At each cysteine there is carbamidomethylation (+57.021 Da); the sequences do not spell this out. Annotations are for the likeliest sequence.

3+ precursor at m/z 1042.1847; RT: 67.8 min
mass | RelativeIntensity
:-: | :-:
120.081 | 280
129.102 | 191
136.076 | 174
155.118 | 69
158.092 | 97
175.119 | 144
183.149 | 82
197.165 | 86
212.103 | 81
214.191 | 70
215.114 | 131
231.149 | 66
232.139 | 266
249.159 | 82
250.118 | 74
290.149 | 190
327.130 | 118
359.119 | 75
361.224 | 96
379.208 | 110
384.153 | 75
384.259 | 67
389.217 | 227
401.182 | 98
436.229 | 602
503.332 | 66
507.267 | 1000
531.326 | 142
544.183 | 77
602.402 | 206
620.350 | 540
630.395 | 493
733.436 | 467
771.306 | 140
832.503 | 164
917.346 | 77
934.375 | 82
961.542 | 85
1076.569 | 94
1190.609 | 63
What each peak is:
| m/z | ion |
|---|---|
| 175.119 | y1 |
| 232.139 | y2 |
| 379.208 | y3 |
| 436.229 | y4 |
| 507.267 | y5 |
| 620.350 | y6 |
| 733.436 | y7 |
| 832.503 | y8 |
| 961.542 | y9 |
| 1076.569 | y10 |
| 1190.609 | y11 |
| 384.259 | b4 |
| 531.326 | b5 |
| 630.395 | b6 |
| 158.092 | y1-NH3 |
| 215.114 | y2-NH3 |
| 214.191 | a2 |
| 503.332 | a5 |
| 602.402 | a6 |
| 212.103 | internal PN |
| 290.149 | internal AAF |
| 327.130 | internal PND |
| 359.119 | internal END |
| 384.153 | internal PNDG |
| 389.217 | internal AAFV |
| 544.183 | internal PNDGC |
| 120.081 | imm F |
| 136.076 | imm Y |
Candidate: KIAAFVPNDGCLNYIEENDEVLIAGFGR
Estimated confidence: 0.99
Modifications: only the fixed ones; Theoretical neutral mass: 3123.5335 Da; Precursor error: -0.4 ppm; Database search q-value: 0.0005; Precursor neutral mass: 3123.532 Da; Stretches of unproven order: K1-A4, P7-E17

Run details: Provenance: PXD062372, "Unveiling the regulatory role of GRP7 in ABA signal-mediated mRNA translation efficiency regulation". Organism: Arabidopsis thaliana. Proteins were digested with trypsin. Fragmentation = HCD.